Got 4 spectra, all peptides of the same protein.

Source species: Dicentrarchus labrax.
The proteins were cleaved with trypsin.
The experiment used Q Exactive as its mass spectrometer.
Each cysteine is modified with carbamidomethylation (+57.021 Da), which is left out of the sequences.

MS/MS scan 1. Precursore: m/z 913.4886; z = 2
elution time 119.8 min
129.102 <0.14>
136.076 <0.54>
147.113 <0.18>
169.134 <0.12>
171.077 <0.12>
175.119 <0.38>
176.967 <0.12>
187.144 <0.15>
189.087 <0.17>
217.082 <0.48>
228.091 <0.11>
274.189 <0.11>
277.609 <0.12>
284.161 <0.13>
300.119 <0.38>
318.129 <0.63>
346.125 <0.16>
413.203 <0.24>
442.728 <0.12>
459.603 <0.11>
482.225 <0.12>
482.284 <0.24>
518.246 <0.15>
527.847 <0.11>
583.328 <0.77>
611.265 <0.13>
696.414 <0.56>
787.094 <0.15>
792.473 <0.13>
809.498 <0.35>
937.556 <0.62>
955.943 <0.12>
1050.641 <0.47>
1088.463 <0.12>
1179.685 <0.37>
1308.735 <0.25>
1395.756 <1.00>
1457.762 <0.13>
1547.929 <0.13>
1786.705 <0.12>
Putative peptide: SETLSEELQLITHAVR (0.99)
Peak labels: y1 175.119 | a2 189.087 | b2 217.082 | y2 274.189 | b3-H2O 300.119 | b3 318.129 | int. SEE 346.125 | b4-H2O 413.203 | y4 482.284 | b5 518.246 | y5 583.328 | y6 696.414 | y7-NH3 792.473 | y7 809.498 | y8 937.556 | y9 1050.641 | y10 1179.685 | y11 1308.735 | y12 1395.756

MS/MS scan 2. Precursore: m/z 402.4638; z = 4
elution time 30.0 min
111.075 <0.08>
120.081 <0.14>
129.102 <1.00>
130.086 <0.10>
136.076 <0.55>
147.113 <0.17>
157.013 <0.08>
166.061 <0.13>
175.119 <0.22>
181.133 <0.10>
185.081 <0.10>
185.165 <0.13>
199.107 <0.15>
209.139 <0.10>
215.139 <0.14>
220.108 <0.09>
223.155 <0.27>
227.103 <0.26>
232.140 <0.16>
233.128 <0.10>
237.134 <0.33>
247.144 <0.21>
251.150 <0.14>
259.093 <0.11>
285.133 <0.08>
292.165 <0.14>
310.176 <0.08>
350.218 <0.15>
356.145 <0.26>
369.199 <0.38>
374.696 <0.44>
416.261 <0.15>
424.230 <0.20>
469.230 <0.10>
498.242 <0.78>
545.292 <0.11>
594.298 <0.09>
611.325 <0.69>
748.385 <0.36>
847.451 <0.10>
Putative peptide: KYPEEIVHIEHGR (0.99)
Peak labels: immonium Y 136.076 | y1 175.119 | int. PE-CO 199.107 | int. VH-CO 209.139 | int. HI-CO 223.155 | int. PE 227.103 | y2 232.140 | int. VH 237.134 | int. HI 251.150 | int. EE 259.093 | b2 292.165 | int. IVH 350.218 | int. PEE 356.145 | y3 369.199 | y6(2+) 374.696 | y7(2+) 424.230 | int. PEEI 469.230 | y4 498.242 | y9(2+) 545.292 | y5-NH3 594.298 | y5 611.325 | y6 748.385 | y7 847.451

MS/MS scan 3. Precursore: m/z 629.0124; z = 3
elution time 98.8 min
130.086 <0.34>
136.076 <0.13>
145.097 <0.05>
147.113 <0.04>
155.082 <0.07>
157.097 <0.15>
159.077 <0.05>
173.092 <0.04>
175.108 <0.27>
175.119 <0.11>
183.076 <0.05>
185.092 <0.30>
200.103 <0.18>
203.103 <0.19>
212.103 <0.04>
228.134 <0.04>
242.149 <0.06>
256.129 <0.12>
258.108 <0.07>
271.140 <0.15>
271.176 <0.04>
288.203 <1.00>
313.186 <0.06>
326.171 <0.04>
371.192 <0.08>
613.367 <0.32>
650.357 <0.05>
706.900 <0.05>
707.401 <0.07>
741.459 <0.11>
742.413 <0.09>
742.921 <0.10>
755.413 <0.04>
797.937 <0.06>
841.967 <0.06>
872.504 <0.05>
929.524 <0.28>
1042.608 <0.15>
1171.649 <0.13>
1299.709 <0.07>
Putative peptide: TTAQALQELGMKPLDLR (0.99)
Peak labels: int. TA-CO 145.097 | int. TA-H2O 155.082 | int. TA 173.092 | a2 175.108 | y1 175.119 | b2-H2O 185.092 | int. AQ 200.103 | b2 203.103 | int. LQ 242.149 | b3-H2O 256.129 | int. QE 258.108 | int. AQA 271.140 | y2-NH3 271.176 | y2 288.203 | int. QAL 313.186 | int. PLD 326.171 | int. LQE 371.192 | y5 613.367 | y11(2+) 650.357 | y12(2+) 706.900 | y12(2+) iso1 707.401 | y6 741.459 | y13(2+) 742.413 | y13(2+) iso1 742.921 | y14-NH3(2+) 797.937 | y15(2+) 841.967 | y7 872.504 | y8 929.524 | y9 1042.608 | y10 1171.649 | y11 1299.709

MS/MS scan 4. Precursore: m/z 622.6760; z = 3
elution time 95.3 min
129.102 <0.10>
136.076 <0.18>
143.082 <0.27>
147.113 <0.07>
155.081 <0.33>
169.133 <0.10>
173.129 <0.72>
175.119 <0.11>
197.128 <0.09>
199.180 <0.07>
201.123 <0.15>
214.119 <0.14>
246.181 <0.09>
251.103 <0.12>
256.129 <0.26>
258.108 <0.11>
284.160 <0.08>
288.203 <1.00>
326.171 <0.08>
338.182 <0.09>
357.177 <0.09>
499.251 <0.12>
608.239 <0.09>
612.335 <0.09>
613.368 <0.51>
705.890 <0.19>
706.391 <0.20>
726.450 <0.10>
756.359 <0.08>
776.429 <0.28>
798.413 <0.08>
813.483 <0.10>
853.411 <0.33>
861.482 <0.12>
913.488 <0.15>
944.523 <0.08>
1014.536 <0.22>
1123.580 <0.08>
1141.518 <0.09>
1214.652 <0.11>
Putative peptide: SLPGTPVSITHYPIDLR (0.99)
Peak labels: immonium Y 136.076 | int. PG 155.081 | int. PV-CO 169.133 | a2 173.129 | y1 175.119 | int. PV 197.128 | b2 201.123 | int. PGT 256.129 | int. PVS 284.160 | y2 288.203 | int. PID 326.171 | y5 613.368 | y12(2+) 705.890 | y12(2+) iso1 706.391 | y6 776.429 | y7 913.488 | y8 1014.536 | y10 1214.652
Likely co-fragmented peptide: AAAADVILSSNPSYMEVK (3+), giving b2 143.082 | y1 147.113 | b3 214.119 | y2 246.181 | b6 499.251 | b7 612.335 | y6 756.359 | y7 853.411 | y10 1141.518

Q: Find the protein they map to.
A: AMP deaminase (ampd2a, A0A8C4I0F2).

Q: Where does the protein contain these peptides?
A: SLPGTPVSITHYPIDLR (166-182), TTAQALQELGMKPLDLR (332-348), KYPEEIVHIEHGR (507-519), SETLSEELQLITHAVR (911-926).

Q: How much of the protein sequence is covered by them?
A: Residue count: 63 covered of 948 total (7%).